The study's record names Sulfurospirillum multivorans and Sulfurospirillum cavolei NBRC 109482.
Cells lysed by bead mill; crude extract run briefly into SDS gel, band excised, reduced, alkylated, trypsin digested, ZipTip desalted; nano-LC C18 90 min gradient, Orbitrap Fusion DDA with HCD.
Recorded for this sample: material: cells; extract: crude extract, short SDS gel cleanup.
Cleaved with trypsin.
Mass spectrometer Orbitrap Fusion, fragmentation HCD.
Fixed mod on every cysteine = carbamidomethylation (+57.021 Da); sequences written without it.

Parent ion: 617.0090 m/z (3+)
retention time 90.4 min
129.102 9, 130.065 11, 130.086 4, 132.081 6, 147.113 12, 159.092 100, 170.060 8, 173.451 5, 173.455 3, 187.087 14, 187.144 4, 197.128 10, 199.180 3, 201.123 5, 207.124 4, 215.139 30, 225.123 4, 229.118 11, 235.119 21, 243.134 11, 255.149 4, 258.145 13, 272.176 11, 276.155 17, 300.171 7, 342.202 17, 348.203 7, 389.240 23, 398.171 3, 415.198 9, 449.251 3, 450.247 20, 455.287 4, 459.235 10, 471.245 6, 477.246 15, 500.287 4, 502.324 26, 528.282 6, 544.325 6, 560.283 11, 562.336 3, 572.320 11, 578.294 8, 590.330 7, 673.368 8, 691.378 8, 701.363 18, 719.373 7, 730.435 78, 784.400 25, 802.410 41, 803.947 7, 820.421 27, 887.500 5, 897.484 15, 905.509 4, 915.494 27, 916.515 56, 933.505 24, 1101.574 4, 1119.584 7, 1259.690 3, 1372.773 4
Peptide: ELPHIETLWLDILEK
Reliability: 99%
Mods: none; Calculated monoisotopic mass: 1848.0033 Da; Intensity explained: 82%; Cleavages seen: 11 of 14; Taxon: Sulfurospirillum multivorans; Residues the ladder does not order: E1-L2, P3-H4, L10-D11
Identified fragments:
ion	m/z
y_1	147.113
y_2	276.155
y_3	389.240
y_4	502.324
y_6	730.435
y_7	916.515
y_10	1259.690
y_11	1372.773
y_13²⁺	803.947
b_2	243.134
b_4	477.246
b_5	590.330
b_6	719.373
b_7	820.421
b_8	933.505
b_9	1119.584
y_1-H2O	129.102
y_1-NH3	130.086
y_2-H2O	258.145
y_5-H2O²⁺	300.171
y_7-NH3²⁺	450.247
b_2-H2O	225.123
b_4-H2O	459.235
b_5-H2O	572.320
b_6-H2O	701.363
b_7-H2O	802.410
b_8-H2O	915.494
b_9-H2O	1101.574
a_2	215.139
a_4	449.251
a_5	562.336
a_6	691.378
a_8	905.509
int LD-CO	201.123
int PH-CO	207.124
int LD	229.118
int PH	235.119
int LDI	342.202
int LPH	348.203
int WLD	415.198
int LDIL	455.287
int DILE	471.245
int LWLD	528.282
int PHIET	578.294
Imm-W	159.092